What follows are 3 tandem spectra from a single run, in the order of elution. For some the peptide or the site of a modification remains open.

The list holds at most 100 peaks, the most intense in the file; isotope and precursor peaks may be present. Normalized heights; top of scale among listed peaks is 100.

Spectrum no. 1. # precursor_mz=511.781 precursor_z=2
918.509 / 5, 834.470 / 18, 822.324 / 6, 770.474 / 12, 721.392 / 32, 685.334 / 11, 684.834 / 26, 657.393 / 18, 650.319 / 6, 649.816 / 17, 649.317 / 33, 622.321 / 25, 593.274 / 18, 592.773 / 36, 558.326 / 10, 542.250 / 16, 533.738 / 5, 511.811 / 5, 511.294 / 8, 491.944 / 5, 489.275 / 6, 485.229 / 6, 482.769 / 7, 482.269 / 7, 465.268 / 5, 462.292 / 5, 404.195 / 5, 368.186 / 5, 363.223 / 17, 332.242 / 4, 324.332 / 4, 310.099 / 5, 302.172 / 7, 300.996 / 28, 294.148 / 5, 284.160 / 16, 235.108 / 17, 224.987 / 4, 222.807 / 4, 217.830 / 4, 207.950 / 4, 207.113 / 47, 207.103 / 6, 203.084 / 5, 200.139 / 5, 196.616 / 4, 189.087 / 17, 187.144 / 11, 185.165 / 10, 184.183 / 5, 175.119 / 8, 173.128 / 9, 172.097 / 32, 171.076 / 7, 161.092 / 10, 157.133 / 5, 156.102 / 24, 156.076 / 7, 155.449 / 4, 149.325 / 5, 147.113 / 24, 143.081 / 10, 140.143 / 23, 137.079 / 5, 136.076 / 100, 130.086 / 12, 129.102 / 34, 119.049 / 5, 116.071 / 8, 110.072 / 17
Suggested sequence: STIVK(lac)QM(ox)K
Certainty: good
Intensity explained: 27%
Observed mass: 1021.547 Da
Peak identities: 129.102 (y1-H2O+), 130.086 (y1-NH3+), 147.113 (y1+), 161.092 (a2+), 171.076 (b2-H2O+), 189.087 (b2+), 284.160 (b3-H2O+), 294.148 (y2+), 302.172 (b3+), 404.195 (y3-H2O+), 558.326 (y4-CH4SO+), 622.321 (y4+), 657.393 (y5-CH4SO+), 721.392 (y5+), 770.474 (y6-CH4SO+), 834.470 (y6+)

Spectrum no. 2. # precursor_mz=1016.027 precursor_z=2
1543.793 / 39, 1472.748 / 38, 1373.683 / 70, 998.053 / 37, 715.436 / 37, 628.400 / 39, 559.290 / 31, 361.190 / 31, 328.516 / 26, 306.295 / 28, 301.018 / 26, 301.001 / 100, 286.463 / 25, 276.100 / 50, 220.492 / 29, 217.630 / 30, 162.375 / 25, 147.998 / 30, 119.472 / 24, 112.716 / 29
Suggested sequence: M(ox)GAIVAVTGDGVNDSPALK(lac)K
Certainty: speculative
Also possible: M(ox)GAIVAVTGDGVNDSPALKK(lac) (speculative)
The peaks do not settle the modification site.
Observed mass: 2030.039 Da
Peak identities, taking the likeliest candidate: 276.100 (b3+), 559.290 (b6+), 628.400 (y5+), 715.436 (y6+), 1373.683 (y13+), 1472.748 (y14+), 1543.793 (y15+)

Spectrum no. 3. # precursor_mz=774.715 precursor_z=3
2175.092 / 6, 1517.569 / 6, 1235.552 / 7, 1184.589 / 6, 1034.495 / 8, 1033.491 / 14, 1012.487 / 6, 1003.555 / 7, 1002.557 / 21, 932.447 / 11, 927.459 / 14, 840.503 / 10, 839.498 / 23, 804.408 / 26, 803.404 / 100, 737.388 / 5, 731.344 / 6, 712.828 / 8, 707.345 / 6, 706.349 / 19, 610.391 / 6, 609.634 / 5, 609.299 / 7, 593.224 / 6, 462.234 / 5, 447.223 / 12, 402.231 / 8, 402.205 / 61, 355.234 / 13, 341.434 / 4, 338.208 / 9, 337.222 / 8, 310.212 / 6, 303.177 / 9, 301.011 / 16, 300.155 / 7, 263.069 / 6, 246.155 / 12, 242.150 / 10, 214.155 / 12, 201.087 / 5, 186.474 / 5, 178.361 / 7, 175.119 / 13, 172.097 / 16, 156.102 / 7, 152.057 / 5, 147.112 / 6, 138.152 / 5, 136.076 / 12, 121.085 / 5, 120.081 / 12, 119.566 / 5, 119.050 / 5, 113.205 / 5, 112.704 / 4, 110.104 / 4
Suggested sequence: QLIVGVN(deam)K(hib)M(ox)DSTEPPFSEAR isolated at M+1
Certainty: good
Intensity explained: 57%
Observed mass: 2321.123 Da (M+1 peak)
Peak identities: 120.081 (Imm-F), 175.119 (y1+), 201.087 (internal EA), 214.155 (a2+), 242.150 (b2+), 246.155 (y2+), 263.069 (internal M(ox)D), 337.222 (b3-H2O+), 338.208 (b3-NH3+), 355.234 (b3+), 402.205 (y7++), 462.234 (y4+), 609.299 (y5+), 610.391 (b6+), 706.349 (y6+), 803.404 (y7+), 804.408 (y7+ isotope), 932.447 (y8+), 1033.491 (y9+), 1034.495 (y9+ isotope), 1184.589 (b10-NH3+), 1235.552 (y11+)

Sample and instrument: Organism: Frankliniella sp. BIOUG14947-G11. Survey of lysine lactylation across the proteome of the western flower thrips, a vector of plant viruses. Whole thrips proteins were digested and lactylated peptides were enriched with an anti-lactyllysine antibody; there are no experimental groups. The sample: material: whole insect; extract: anti-lactyllysine immunoaffinity enrichment. Protein digestion was performed with trypsin. Instrument: Q Exactive HF (fragmentation by HCD).